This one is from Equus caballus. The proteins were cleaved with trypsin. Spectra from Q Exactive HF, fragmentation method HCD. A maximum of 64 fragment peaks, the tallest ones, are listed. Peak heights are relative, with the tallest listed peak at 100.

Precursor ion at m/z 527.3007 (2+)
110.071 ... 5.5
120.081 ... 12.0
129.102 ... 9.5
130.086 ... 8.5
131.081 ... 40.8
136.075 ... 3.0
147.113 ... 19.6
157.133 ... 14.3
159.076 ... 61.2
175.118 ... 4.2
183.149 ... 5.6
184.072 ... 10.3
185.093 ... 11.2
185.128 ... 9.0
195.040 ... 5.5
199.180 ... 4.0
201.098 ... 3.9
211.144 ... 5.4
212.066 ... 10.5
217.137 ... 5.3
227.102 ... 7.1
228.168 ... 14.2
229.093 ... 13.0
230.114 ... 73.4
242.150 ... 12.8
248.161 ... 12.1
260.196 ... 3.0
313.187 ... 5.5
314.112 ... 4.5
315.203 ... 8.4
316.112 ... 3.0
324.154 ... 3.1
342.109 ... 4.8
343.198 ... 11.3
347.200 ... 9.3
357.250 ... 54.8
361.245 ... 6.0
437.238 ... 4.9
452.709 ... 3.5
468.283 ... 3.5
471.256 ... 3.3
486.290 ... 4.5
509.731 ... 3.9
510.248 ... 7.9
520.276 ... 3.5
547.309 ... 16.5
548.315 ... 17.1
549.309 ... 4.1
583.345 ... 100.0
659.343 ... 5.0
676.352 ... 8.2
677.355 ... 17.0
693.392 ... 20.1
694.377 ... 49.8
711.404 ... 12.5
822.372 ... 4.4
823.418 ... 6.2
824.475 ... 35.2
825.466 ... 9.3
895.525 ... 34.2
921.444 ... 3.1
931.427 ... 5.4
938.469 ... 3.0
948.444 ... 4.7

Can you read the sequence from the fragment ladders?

The precursor ion at m/z 527.3007 carries charge 2+, so its neutral mass is 1052.587 Da.

y ladder from the C-terminus, baseline water + proton = 19.018:
y1 147.113: +128.095 = K
y2 260.196: +113.083 = L/I
y3 357.250: +97.054 = P
y4 486.290: +129.040 = E
y5 583.345: +97.055 = P
y6 711.404: +128.059 = Q
y8 895.525: +184.121 = a gap (could be A + L/I, in either order)
MH+ - last y ion: 158.07 = a gap (could be A + S, or G + T, in either order)

b series, read from the N-terminus, beginning at a proton (1.007):
b2 159.076: +158.069 = a gap (could be A + S, or G + T, in either order)
b3 230.114: +71.038 = A
b4 343.198: +113.084 = L/I
b5 471.256: +128.058 = Q

Partial sequence: [158.069]ALQPEPLK. I and L are not distinguished.

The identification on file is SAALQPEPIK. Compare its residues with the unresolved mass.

The gap of 158.069 is SA, calculated 158.069.
The peptide's calculated mass is 1052.587 Da.

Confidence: confident, 99%
Peaks accounted for: {"y5": 583.345, "b3": 230.114, "b2": 159.076, "y3": 357.250, "y6-NH3": 694.377, "a2": 131.081, "y8": 895.525, "y6-H2O": 693.392, "y1": 147.113, "internal AL-CO": 157.133, "internal LQ": 242.150, "y6": 711.404, "b4": 343.198, "y1-H2O": 129.102, "y6-H2O++": 347.200, "internal AL": 185.128, "y1-NH3": 130.086, "a4": 315.203, "internal PE": 227.102, "internal PI-CO": 183.149, "internal ALQ": 313.187, "internal PI": 211.144, "internal PEPI": 437.238, "y4": 486.290, "y4-H2O": 468.283, "b5": 471.256, "internal PEP": 324.154, "y2": 260.196}
Likely interfering peptide: NNFEGEITK, charge 2, m/z 526.26; its peaks: b2 229.093, y2 248.161, y3 361.245, y5 547.309, y6 676.352, y7 823.418